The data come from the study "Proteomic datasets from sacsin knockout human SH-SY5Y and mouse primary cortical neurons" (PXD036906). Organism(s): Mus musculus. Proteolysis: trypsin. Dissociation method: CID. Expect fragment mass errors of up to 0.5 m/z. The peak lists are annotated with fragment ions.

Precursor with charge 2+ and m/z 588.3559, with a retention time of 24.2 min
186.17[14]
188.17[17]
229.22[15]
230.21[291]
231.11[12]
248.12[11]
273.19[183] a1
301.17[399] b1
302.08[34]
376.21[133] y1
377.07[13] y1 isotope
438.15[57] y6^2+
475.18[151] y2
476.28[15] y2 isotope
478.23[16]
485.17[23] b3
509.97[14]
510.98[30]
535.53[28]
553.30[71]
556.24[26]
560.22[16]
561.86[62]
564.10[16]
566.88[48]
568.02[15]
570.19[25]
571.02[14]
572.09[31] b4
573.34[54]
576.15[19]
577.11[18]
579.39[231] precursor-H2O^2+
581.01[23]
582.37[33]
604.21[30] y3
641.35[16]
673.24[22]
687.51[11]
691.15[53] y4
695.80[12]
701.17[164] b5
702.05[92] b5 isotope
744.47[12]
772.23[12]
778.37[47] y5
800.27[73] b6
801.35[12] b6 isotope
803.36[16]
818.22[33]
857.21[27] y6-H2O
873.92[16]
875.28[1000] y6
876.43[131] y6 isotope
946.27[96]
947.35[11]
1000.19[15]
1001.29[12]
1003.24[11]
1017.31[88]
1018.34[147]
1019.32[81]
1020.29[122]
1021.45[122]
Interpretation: (tmt)-APSSEVK(tmt)
Certainty: high, 99%
Mods: a TMT 6/10/11-plex tag on the N-terminus and a TMT 6/10/11-plex tag on K7; Elemental formula: C46[13C]8H92N10[15N]2O16; Share of listed intensity explained: 62%; Bonds covered: 6 of 6; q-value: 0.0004; Protein: DNA-directed RNA polymerase II subunit GRINL1A (Polr2m, Q6P6I6); Species: Mus musculus; Order not shown by the fragments: none